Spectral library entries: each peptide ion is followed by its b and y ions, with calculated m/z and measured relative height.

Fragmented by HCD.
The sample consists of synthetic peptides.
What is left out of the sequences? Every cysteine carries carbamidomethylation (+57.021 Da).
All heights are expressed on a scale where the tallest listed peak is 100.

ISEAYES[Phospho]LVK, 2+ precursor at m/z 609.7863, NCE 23
m_z: 147.113, abundance: 23.0, ann: y1
m_z: 201.123, abundance: 60.0, ann: b2
m_z: 246.181, abundance: 4.0, ann: y2
m_z: 330.166, abundance: 19.0, ann: b3
m_z: 359.265, abundance: 5.0, ann: y3
m_z: 401.203, abundance: 24.0, ann: b4
m_z: 409.688, abundance: 3.0, ann: y6^2
m_z: 445.207, abundance: 2.0, ann: y7^2
m_z: 509.728, abundance: 15.0, ann: y8^2
m_z: 526.264, abundance: 16.0, ann: y4
m_z: 553.244, abundance: 19.0, ann: y9^2
m_z: 564.266, abundance: 10.0, ann: b5
m_z: 655.306, abundance: 23.0, ann: y5
m_z: 693.309, abundance: 3.0, ann: b6
m_z: 818.370, abundance: 63.0, ann: y6
m_z: 889.407, abundance: 71.0, ann: y7
m_z: 1018.449, abundance: 78.0, ann: y8
m_z: 1072.460, abundance: 6.0, ann: b9
m_z: 1105.481, abundance: 100.0, ann: y9

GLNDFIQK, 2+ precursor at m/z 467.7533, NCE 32
m_z: 147.113, abundance: 24.0, ann: y1
m_z: 171.113, abundance: 29.0, ann: b2
m_z: 268.166, abundance: 2.0, ann: y4^2
m_z: 275.171, abundance: 41.0, ann: y2
m_z: 285.156, abundance: 3.0, ann: b3
m_z: 388.255, abundance: 26.0, ann: y3
m_z: 400.183, abundance: 4.0, ann: b4
m_z: 535.324, abundance: 30.0, ann: y4
m_z: 547.251, abundance: 1.0, ann: b5
m_z: 650.351, abundance: 30.0, ann: y5
m_z: 660.335, abundance: 3.0, ann: b6
m_z: 764.394, abundance: 100.0, ann: y6

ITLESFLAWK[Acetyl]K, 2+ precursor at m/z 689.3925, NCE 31
m_z: 147.113, abundance: 10.0, ann: y1
m_z: 215.139, abundance: 75.0, ann: b2
m_z: 317.218, abundance: 45.0, ann: y2
m_z: 328.223, abundance: 3.0, ann: b3
m_z: 457.266, abundance: 8.0, ann: b4
m_z: 503.298, abundance: 56.0, ann: y3
m_z: 544.298, abundance: 4.0, ann: b5
m_z: 574.335, abundance: 61.0, ann: y4
m_z: 582.327, abundance: 4.0, ann: y9^2
m_z: 687.419, abundance: 40.0, ann: y5
m_z: 691.366, abundance: 4.0, ann: b6
m_z: 804.450, abundance: 1.0, ann: b7
m_z: 834.487, abundance: 35.0, ann: y6
m_z: 875.487, abundance: 2.0, ann: b8
m_z: 921.519, abundance: 100.0, ann: y7
m_z: 1050.562, abundance: 78.0, ann: y8
m_z: 1163.646, abundance: 76.0, ann: y9
m_z: 1264.694, abundance: 32.0, ann: y10

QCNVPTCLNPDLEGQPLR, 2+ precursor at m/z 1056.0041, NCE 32
m_z: 175.119, abundance: 6.0, ann: y1
m_z: 289.096, abundance: 33.0, ann: b2
m_z: 385.256, abundance: 21.0, ann: y3
m_z: 403.139, abundance: 46.0, ann: b3
m_z: 502.208, abundance: 18.0, ann: b4
m_z: 513.314, abundance: 2.0, ann: y4
m_z: 570.336, abundance: 26.0, ann: y5
m_z: 699.378, abundance: 10.0, ann: y6
m_z: 805.404, abundance: 7.0, ann: y14^2
m_z: 812.462, abundance: 32.0, ann: y7
m_z: 854.938, abundance: 1.0, ann: y15^2
m_z: 927.489, abundance: 4.0, ann: y8
m_z: 1024.542, abundance: 56.0, ann: y9
m_z: 1138.585, abundance: 24.0, ann: y10
m_z: 1251.669, abundance: 11.0, ann: y11
m_z: 1411.700, abundance: 8.0, ann: y12
m_z: 1512.748, abundance: 6.0, ann: y13
m_z: 1609.800, abundance: 100.0, ann: y14
m_z: 1708.869, abundance: 3.0, ann: y15
m_z: 1822.912, abundance: 3.0, ann: y16

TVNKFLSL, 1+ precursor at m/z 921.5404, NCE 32
m_z: 201.123, abundance: 28.0, ann: b2
m_z: 315.166, abundance: 30.0, ann: b3
m_z: 443.261, abundance: 35.0, ann: b4
m_z: 590.330, abundance: 100.0, ann: b5
m_z: 607.381, abundance: 18.0, ann: y5
m_z: 703.414, abundance: 57.0, ann: b6
m_z: 721.424, abundance: 16.0, ann: y6
m_z: 790.446, abundance: 11.0, ann: b7

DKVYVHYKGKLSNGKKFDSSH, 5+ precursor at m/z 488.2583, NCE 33
m_z: 156.077, abundance: 100.0, ann: y1
m_z: 243.109, abundance: 6.0, ann: y2
m_z: 244.129, abundance: 10.0, ann: b2
m_z: 330.141, abundance: 7.0, ann: y3
m_z: 343.198, abundance: 4.0, ann: b3
m_z: 360.669, abundance: 3.0, ann: y6^2
m_z: 371.698, abundance: 4.0, ann: b6^2
m_z: 406.893, abundance: 2.0, ann: b10^3
m_z: 445.168, abundance: 8.0, ann: y4
m_z: 453.227, abundance: 6.0, ann: y8^2
m_z: 468.913, abundance: 3.0, ann: y13^3
m_z: 506.261, abundance: 7.0, ann: b4
m_z: 511.611, abundance: 7.0, ann: y14^3
m_z: 517.277, abundance: 2.0, ann: b8^2
m_z: 545.788, abundance: 1.0, ann: b9^2
m_z: 553.765, abundance: 9.0, ann: y10^2
m_z: 565.965, abundance: 7.0, ann: y15^3
m_z: 592.236, abundance: 9.0, ann: y5
m_z: 605.329, abundance: 5.0, ann: b5
m_z: 609.835, abundance: 2.0, ann: b10^2
m_z: 610.307, abundance: 5.0, ann: y11^2
m_z: 611.652, abundance: 12.0, ann: y16^3
m_z: 644.674, abundance: 7.0, ann: y17^3
m_z: 674.354, abundance: 3.0, ann: y12^2
m_z: 699.029, abundance: 6.0, ann: y18^3
m_z: 702.865, abundance: 6.0, ann: y13^2
m_z: 703.381, abundance: 5.0, ann: b18^3
m_z: 720.331, abundance: 5.0, ann: y6
m_z: 766.915, abundance: 2.0, ann: y14^2
m_z: 848.444, abundance: 2.0, ann: y15^2

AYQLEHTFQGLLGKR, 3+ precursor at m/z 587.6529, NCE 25
m_z: 175.119, abundance: 9.0, ann: y1
m_z: 235.108, abundance: 44.0, ann: b2
m_z: 237.163, abundance: 5.0, ann: y4^2
m_z: 293.705, abundance: 4.0, ann: y5^2
m_z: 303.214, abundance: 2.0, ann: y2
m_z: 322.216, abundance: 7.0, ann: y6^2
m_z: 360.235, abundance: 27.0, ann: y3
m_z: 363.166, abundance: 31.0, ann: b3
m_z: 386.245, abundance: 5.0, ann: y7^2
m_z: 459.780, abundance: 2.0, ann: y8^2
m_z: 473.319, abundance: 31.0, ann: y4
m_z: 476.250, abundance: 5.0, ann: b4
m_z: 495.738, abundance: 2.0, ann: b8^2
m_z: 559.767, abundance: 6.0, ann: b9^2
m_z: 578.833, abundance: 35.0, ann: y10^2
m_z: 586.404, abundance: 7.0, ann: y5
m_z: 605.293, abundance: 3.0, ann: b5
m_z: 643.354, abundance: 36.0, ann: y11^2
m_z: 643.425, abundance: 35.0, ann: y6
m_z: 644.820, abundance: 3.0, ann: b11^2
m_z: 699.896, abundance: 94.0, ann: y12^2
m_z: 742.352, abundance: 3.0, ann: b6
m_z: 763.926, abundance: 100.0, ann: y13^2
m_z: 771.484, abundance: 12.0, ann: y7
m_z: 843.400, abundance: 3.0, ann: b7
m_z: 845.457, abundance: 8.0, ann: y14^2
m_z: 918.552, abundance: 4.0, ann: y8
m_z: 990.468, abundance: 5.0, ann: b8
m_z: 1019.600, abundance: 5.0, ann: y9
m_z: 1118.526, abundance: 3.0, ann: b9
m_z: 1156.659, abundance: 2.0, ann: y10
m_z: 1175.548, abundance: 6.0, ann: b10
m_z: 1288.632, abundance: 3.0, ann: b11

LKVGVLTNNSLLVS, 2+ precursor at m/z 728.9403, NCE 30
m_z: 106.050, abundance: 7.0, ann: y1
m_z: 205.118, abundance: 100.0, ann: y2
m_z: 242.186, abundance: 40.0, ann: b2
m_z: 341.255, abundance: 15.0, ann: b3
m_z: 398.276, abundance: 6.0, ann: b4
m_z: 470.285, abundance: 12.0, ann: b9^2
m_z: 497.345, abundance: 42.0, ann: b5
m_z: 513.801, abundance: 39.0, ann: b10^2
m_z: 570.343, abundance: 28.0, ann: b11^2
m_z: 610.429, abundance: 30.0, ann: b6
m_z: 626.885, abundance: 17.0, ann: b12^2
m_z: 711.476, abundance: 7.0, ann: b7
m_z: 825.519, abundance: 10.0, ann: b8
m_z: 939.562, abundance: 13.0, ann: b9
m_z: 1026.594, abundance: 43.0, ann: b10
m_z: 1139.678, abundance: 98.0, ann: b11
m_z: 1252.762, abundance: 75.0, ann: b12

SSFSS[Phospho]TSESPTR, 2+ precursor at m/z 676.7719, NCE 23
m_z: 175.071, abundance: 9.0, ann: b2
m_z: 175.119, abundance: 5.0, ann: y1
m_z: 322.140, abundance: 10.0, ann: b3
m_z: 373.219, abundance: 43.0, ann: y3
m_z: 409.172, abundance: 13.0, ann: b4
m_z: 460.251, abundance: 43.0, ann: y4
m_z: 516.206, abundance: 4.0, ann: y9^2
m_z: 589.294, abundance: 14.0, ann: y5
m_z: 589.740, abundance: 58.0, ann: y10^2
m_z: 633.256, abundance: 5.0, ann: y11^2
m_z: 676.326, abundance: 100.0, ann: y6
m_z: 777.374, abundance: 15.0, ann: y7
m_z: 893.292, abundance: 7.0, ann: b8
m_z: 944.372, abundance: 21.0, ann: y8
m_z: 980.324, abundance: 8.0, ann: b9
m_z: 1031.404, abundance: 36.0, ann: y9
m_z: 1178.473, abundance: 6.0, ann: y10

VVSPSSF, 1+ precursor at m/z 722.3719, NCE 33
m_z: 166.086, abundance: 11.0, ann: y1
m_z: 199.144, abundance: 17.0, ann: b2
m_z: 253.118, abundance: 22.0, ann: y2
m_z: 286.176, abundance: 8.0, ann: b3
m_z: 340.150, abundance: 14.0, ann: y3
m_z: 437.203, abundance: 100.0, ann: y4
m_z: 524.235, abundance: 43.0, ann: y5

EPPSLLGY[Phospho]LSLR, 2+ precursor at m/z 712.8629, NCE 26
m_z: 175.119, abundance: 4.0, ann: y1
m_z: 227.103, abundance: 6.0, ann: b2
m_z: 288.203, abundance: 3.0, ann: y2
m_z: 375.235, abundance: 6.0, ann: y3
m_z: 488.319, abundance: 9.0, ann: y4
m_z: 507.773, abundance: 2.0, ann: y8^2
m_z: 524.271, abundance: 2.0, ann: b5
m_z: 599.815, abundance: 55.0, ann: y10^2
m_z: 637.356, abundance: 6.0, ann: b6
m_z: 648.342, abundance: 18.0, ann: y11^2
m_z: 731.349, abundance: 10.0, ann: y5
m_z: 788.370, abundance: 100.0, ann: y6
m_z: 901.454, abundance: 76.0, ann: y7
m_z: 1014.538, abundance: 12.0, ann: y8
m_z: 1101.570, abundance: 8.0, ann: y9
m_z: 1198.623, abundance: 26.0, ann: y10